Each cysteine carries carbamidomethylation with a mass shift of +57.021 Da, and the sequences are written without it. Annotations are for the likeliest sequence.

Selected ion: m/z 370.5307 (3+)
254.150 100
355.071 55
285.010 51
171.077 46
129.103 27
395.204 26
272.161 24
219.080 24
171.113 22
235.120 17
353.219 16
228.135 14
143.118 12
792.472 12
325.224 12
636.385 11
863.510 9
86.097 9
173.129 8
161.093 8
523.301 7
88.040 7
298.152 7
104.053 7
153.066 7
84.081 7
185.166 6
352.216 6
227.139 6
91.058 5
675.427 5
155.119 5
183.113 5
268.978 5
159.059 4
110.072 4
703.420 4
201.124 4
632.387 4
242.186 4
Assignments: 84.081 -> K-NH3 immonium, 86.097 -> L/I immonium, 88.040 -> a1, 104.053 -> M immonium, 110.072 -> H immonium, 161.093 -> y2, 219.080 -> a2, 228.135 -> internal AGV, 298.152 -> y3, 395.204 -> y4, 523.301 -> y5, 636.385 -> y6, 792.472 -> y8, 863.510 -> y9
ID: DMAGVLKPHAA (prob. 0.99)
Modifications: none
Error: +0.3 ppm
Explained intensity: 25%
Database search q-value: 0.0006
Residues whose order the peaks leave open: D1-M2, G4-V5

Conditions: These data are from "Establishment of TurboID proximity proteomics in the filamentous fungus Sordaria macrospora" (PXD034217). The sample under study is from Sordaria macrospora. Recorded for this sample: material: mycelium; medium: Sordaria Westergaard's medium with 50 nM biotin and 40 mg/L arginine; time: 4 days growth; treatment: biotin boost 10 µM, 30 min; extract: biotin affinity purification (Strep-Tactin). Enzyme: trypsin. The mass spectrometer was Q Exactive HF. Peaks come from MaxQuant's processed lists, in which most multiply charged fragments are given as 1+.